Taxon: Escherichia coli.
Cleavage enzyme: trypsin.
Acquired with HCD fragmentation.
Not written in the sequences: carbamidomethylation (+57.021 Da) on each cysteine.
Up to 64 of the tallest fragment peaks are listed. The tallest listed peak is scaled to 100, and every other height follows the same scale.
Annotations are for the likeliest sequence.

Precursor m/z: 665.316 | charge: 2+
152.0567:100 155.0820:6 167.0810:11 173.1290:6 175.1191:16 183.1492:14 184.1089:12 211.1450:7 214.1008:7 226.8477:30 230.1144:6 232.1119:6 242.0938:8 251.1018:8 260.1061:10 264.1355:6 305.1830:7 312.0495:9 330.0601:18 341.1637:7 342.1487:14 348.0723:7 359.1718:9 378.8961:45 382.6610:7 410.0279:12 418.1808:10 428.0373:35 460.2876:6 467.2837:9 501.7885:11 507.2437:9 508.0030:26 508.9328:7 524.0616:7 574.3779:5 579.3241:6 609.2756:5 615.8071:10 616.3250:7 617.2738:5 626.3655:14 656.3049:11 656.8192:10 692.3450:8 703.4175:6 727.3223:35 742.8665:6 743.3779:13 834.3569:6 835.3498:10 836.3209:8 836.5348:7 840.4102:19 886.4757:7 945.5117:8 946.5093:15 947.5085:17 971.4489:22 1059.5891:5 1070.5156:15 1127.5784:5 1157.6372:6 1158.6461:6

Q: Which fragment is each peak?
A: y3 +SAK 305.1830 | y5 +SD 507.2437 | y7 +GY 727.3223 | y8 +I 840.4102 | y9 +M 971.4489 | y10 +V 1070.5156 | b2 +QM 260.1061 | b3 +V 359.1718 | b2-18 242.0938 | b3-18 341.1637 | b3-17 342.1487 | a2 232.1119 | precursor-18^2 656.3049

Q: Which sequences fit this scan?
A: QMVMIGYSDSAK
Confidence: almost certain